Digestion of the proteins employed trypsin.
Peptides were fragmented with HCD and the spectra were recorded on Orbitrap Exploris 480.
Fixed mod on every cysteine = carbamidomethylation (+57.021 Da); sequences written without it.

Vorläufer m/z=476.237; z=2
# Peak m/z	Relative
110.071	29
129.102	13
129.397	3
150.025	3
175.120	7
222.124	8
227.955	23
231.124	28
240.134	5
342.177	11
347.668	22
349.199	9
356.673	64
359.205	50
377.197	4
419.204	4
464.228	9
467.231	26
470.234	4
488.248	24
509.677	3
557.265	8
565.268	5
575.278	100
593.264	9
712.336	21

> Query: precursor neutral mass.
Applying (m/z − 1.00728) × 2 yields 950.459 Da.

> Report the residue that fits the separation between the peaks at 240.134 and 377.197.
The gap amounts to 137.063; the matching residue is histidine (H) at residue mass 137.059.

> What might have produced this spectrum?
[Gln->pyro-Glu]-QKHSEPSR, probability 99%

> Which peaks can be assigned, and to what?
  175.120 y1
  359.205 y3
  488.248 y4
  575.278 y5
  712.336 y6
  356.673 y6^2
  240.134 b2
  377.197 b3
  464.228 b4
  593.264 b5
  342.177 y3-NH3
  470.234 y4-H2O
  557.265 y5-H2O
  347.668 y6-H2O^2
  222.124 b2-H2O
  349.199 a3
  467.231 parent-H2O^2
  110.071 Imm-H

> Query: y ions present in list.
y1, y3, y4, y5 and y6.

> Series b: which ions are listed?
b2, b3, b4 and b5.

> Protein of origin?
Neurofilament light polypeptide (Nefl, P08551, Mus musculus), residues 127 to 134; the same sequence is also encoded elsewhere (other genes: 1).